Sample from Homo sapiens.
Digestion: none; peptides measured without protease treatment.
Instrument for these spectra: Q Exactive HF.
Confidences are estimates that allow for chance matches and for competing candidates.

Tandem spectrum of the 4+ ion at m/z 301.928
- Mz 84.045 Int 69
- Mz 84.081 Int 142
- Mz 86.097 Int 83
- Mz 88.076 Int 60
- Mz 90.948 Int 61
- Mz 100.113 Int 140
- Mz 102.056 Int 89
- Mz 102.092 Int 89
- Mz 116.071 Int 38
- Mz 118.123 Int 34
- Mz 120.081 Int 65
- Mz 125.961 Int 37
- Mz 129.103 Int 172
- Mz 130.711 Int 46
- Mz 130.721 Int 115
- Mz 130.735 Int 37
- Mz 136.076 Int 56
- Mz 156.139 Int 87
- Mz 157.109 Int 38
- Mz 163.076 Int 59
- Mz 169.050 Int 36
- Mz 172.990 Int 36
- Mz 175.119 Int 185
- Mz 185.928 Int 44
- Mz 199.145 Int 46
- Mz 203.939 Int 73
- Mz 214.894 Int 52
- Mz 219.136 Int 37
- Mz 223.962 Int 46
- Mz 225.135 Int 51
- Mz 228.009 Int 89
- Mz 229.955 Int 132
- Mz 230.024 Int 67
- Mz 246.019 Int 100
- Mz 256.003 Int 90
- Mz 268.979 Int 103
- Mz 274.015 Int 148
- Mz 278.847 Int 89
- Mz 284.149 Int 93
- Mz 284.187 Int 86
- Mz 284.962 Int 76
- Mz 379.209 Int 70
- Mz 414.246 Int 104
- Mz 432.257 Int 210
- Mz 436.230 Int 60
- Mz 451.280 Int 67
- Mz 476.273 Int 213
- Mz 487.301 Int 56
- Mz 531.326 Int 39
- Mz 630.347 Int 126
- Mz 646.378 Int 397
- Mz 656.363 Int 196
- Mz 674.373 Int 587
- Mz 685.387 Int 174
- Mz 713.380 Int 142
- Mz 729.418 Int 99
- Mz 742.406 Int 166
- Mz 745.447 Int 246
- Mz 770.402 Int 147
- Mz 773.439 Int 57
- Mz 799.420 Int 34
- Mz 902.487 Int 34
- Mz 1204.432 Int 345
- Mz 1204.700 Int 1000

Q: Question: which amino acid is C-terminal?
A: Arginine, i.e. R.

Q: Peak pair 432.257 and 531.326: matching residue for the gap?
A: Delta = 99.069; match: valine (V) (residue mass 99.068).

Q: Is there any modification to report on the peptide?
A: No, nothing to report.

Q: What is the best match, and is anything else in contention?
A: RRYPTVEKR
Estimated confidence: 0.99
Other possibilities: none close

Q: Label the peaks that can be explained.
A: 84.045 imm. E-H2O, 84.081 imm. K-NH3, 102.056 imm. E, 136.076 imm. Y, 157.109 b2²⁺, 175.119 y1, 414.246 y3-H2O, 432.257 y3, 476.273 b3, 531.326 y4, 646.378 a5, 656.363 b5-H2O, 674.373 b5, 729.418 y6, 745.447 a6, 773.439 b6, 902.487 b7

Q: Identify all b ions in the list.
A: b2, b3, b5, b6 and b7.